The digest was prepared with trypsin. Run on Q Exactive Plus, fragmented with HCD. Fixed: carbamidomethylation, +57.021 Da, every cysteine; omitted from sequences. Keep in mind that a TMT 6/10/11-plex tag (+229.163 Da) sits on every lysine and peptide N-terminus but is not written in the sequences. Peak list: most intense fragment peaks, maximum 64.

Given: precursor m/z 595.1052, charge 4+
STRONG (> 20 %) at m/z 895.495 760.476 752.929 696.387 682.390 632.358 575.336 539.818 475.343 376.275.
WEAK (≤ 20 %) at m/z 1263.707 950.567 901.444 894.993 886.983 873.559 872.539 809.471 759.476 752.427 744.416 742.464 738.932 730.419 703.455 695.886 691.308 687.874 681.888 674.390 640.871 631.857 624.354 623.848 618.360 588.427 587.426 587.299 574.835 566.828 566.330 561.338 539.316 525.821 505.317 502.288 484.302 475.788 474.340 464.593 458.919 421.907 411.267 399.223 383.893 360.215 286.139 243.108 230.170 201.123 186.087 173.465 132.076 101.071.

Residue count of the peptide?
A total of 15 residues.

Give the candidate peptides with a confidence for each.
KAYEQANQLLGDIVK (prob. 0.99)

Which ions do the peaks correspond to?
{"101.071": "imm(Q)", "186.087": "int(AN)", "230.170": "intact tag", "243.108": "int(NQ)", "286.139": "int(LGD)", "376.275": "y1", "399.223": "int(LLGD)", "411.267": "b3²⁺", "475.343": "y2", "475.788": "b4²⁺", "539.818": "b5²⁺", "566.330": "b6-H2O²⁺", "566.828": "b6-NH3²⁺", "575.336": "b6²⁺", "587.426": "b1", "588.427": "y3", "623.848": "b7-NH3²⁺", "624.354": "b7-NH3²⁺ M+1", "632.358": "b7²⁺", "687.874": "b8-NH3²⁺", "696.387": "b8²⁺", "703.455": "y4", "742.464": "y5-H2O", "744.416": "b9-NH3²⁺", "752.929": "b9²⁺", "760.476": "y5", "809.471": "b10²⁺", "873.559": "y6", "886.983": "b12-NH3²⁺", "895.495": "b12²⁺", "950.567": "b4", "1263.707": "b7"}

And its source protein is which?
Pyruvate carboxylase (CTHT_0073000, G0SHQ5, Chaetomium thermophilum), residues 901 to 915.

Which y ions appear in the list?
y1, y2, y3, y4, y5 and y6.